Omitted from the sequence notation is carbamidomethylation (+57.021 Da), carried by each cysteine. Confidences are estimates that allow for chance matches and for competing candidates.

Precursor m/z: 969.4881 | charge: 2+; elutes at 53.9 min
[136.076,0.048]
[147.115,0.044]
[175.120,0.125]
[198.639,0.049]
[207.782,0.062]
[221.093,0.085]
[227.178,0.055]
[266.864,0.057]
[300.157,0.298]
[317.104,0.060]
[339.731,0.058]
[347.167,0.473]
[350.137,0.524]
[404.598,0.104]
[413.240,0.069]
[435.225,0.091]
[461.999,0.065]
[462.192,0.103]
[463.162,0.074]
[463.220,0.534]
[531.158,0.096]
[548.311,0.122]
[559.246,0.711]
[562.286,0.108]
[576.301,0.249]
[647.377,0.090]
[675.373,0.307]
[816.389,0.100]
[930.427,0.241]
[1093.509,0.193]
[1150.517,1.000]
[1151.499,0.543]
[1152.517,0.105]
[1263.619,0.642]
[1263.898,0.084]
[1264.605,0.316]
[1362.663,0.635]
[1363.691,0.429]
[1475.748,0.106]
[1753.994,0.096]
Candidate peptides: {"YGELIVLGYNGSLPN[+0.9840]GDR": "99%"}
Modifications: deamidation on N15; Chemical formula: C86H132N22O29; Mass error: +4.4 ppm; Protein match: E3 ubiquitin-protein ligase pellino homolog 1 (PELI1, Q96FA3); Position in protein: 17-34; Taxon: Homo sapiens; Neutral mass: 1936.962 Da; Order taken from the database: Y1-G2, G11-L13, G16-D17
Annotation: 136.076 -> Imm-Y, 175.120 -> y1, 221.093 -> b2, 300.157 -> int. GEL, 347.167 -> y3, 350.137 -> b3, 413.240 -> int. GELI, 435.225 -> a4, 462.192 -> y4, 463.220 -> b4, 548.311 -> a5, 559.246 -> y5, 576.301 -> b5, 647.377 -> a6, 675.373 -> b6, 816.389 -> y8, 930.427 -> y9, 1093.509 -> y10, 1150.517 -> y11, 1263.619 -> y12, 1362.663 -> y13, 1475.748 -> y14

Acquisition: Origin (species): Homo sapiens. enzyme=trypsin. Fragmentation by HCD.